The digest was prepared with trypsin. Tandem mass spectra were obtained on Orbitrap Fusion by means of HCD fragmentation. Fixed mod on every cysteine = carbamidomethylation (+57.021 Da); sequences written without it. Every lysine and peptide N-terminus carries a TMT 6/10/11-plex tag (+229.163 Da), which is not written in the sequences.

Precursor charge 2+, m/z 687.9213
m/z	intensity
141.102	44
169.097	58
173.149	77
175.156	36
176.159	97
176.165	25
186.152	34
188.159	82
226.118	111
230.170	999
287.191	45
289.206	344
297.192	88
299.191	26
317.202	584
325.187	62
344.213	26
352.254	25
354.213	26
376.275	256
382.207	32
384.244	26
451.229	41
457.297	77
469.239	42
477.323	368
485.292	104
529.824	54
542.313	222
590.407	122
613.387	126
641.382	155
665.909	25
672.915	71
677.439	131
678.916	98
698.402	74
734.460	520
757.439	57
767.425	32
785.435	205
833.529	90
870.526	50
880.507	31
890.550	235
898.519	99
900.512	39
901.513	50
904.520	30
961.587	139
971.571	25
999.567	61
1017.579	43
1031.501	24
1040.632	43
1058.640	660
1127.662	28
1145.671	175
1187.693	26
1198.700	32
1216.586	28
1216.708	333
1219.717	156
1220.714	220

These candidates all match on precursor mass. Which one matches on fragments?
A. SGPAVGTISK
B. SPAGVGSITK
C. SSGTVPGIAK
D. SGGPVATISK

Choice B (SPAGVGSITK). Matches among the b and y ions: 11 for A, 18 for B, 5 for C and 7 for D.

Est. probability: 0.99
Annotation:
| m/z | ion |
|---|---|
| 376.275 | y1 |
| 477.323 | y2 |
| 590.407 | y3 |
| 677.439 | y4 |
| 734.460 | y5 |
| 833.529 | y6 |
| 890.550 | y7 |
| 961.587 | y8 |
| 1058.640 | y9 |
| 529.824 | y9++ |
| 317.202 | b1 |
| 485.292 | b3 |
| 542.313 | b4 |
| 641.382 | b5 |
| 698.402 | b6 |
| 785.435 | b7 |
| 898.519 | b8 |
| 999.567 | b9 |
| 1040.632 | y9-H2O |
| 767.425 | b7-H2O |
| 880.507 | b8-H2O |
| 289.206 | a1 |
| 457.297 | a3 |
| 613.387 | a5 |
| 757.439 | a7 |
| 870.526 | a8 |
| 971.571 | a9 |
| 678.916 | precursor-H2O++ |
| 141.102 | internal PA-CO |
| 169.097 | internal PA |
| 226.118 | internal PAG |
| 325.187 | internal PAGV |
| 382.207 | internal PAGVG |
| 469.239 | internal PAGVGS |
| 230.170 | intact tag |